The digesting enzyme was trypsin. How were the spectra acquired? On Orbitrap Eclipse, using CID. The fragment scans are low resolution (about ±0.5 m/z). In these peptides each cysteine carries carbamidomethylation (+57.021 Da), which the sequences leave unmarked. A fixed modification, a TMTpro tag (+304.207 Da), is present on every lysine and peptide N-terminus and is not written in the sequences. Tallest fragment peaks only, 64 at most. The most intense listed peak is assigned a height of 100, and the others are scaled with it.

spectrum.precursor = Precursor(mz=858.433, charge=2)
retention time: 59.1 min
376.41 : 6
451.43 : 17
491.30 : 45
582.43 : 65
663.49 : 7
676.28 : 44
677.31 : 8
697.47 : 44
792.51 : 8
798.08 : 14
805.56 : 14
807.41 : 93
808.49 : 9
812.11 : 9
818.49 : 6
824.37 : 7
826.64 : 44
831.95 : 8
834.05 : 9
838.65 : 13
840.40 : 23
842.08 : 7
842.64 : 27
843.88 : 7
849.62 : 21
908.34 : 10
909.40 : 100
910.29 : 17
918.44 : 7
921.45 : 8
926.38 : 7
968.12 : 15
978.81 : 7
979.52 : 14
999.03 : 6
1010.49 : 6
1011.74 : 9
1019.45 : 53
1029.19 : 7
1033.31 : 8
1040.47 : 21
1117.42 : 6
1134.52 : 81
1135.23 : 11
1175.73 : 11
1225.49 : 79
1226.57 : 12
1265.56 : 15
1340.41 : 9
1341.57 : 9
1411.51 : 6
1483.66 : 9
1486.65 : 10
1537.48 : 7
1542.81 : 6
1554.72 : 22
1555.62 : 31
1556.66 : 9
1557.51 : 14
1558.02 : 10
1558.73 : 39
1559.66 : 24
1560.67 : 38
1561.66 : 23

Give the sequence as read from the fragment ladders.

Precursor m/z 858.433, charge 2+, neutral mass 1714.851 Da.

y series, read from the C-terminus, beginning at water plus a proton (19.018):
y1 451.43: +432.41 = K(+304.21)
y2 582.43: +131.00 = M
y3 697.47: +115.04 = D
y5 909.40: +211.93 = a gap that may be D + P, or L/I + V (this step gives no order)
y6 1040.47: +131.07 = M
y8 1225.49: +185.02 = a gap that may be A + N, or G + Q (this step gives no order)
y9 1340.41: +114.92 = D
From the last y ion up to MH+: 375.45 = A with the terminal +304.21

b ions read from the N-terminal end; the starting point is a proton (1.007):
b1 376.41: +375.40 = A with the terminal +304.21
b2 491.30: +114.89 = D
b4 676.28: +184.98 = a gap that may be A + N, or G + Q (this step gives no order)
b5 807.41: +131.13 = M
b7 1019.45: +212.04 = a gap that may be D + P, or L/I + V (this step gives no order)
b8 1134.52: +115.07 = D
b9 1265.56: +131.04 = M
Spacing between the final b ion and MH+ minus water: 432.29 = K(+304.21)

These singly charged ions give only part of the sequence: AD[184.98 Da]M[212.04 Da]DMK.

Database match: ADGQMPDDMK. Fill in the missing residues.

184.98: GQ, 185.080 by calculation
212.04: PD, 212.080 by calculation
Whole peptide: calculated 1714.852 Da, measured 1714.851.

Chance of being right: 0.99
Assignments:
| m/z | ion |
|---|---|
| 451.43 | y1 |
| 582.43 | y2 |
| 697.47 | y3 |
| 909.40 | y5 |
| 1040.47 | y6 |
| 1225.49 | y8 |
| 1340.41 | y9 |
| 376.41 | b1 |
| 491.30 | b2 |
| 676.28 | b4 |
| 807.41 | b5 |
| 1019.45 | b7 |
| 1134.52 | b8 |
| 1265.56 | b9 |
| 1117.42 | b8-17 |
| 849.62 | parent-18^2 |
| 677.31 | b4 iso1 |
| 808.49 | b5 iso1 |
| 910.29 | y5 iso1 |
| 1226.57 | y8 iso1 |
| 1341.57 | y9 iso1 |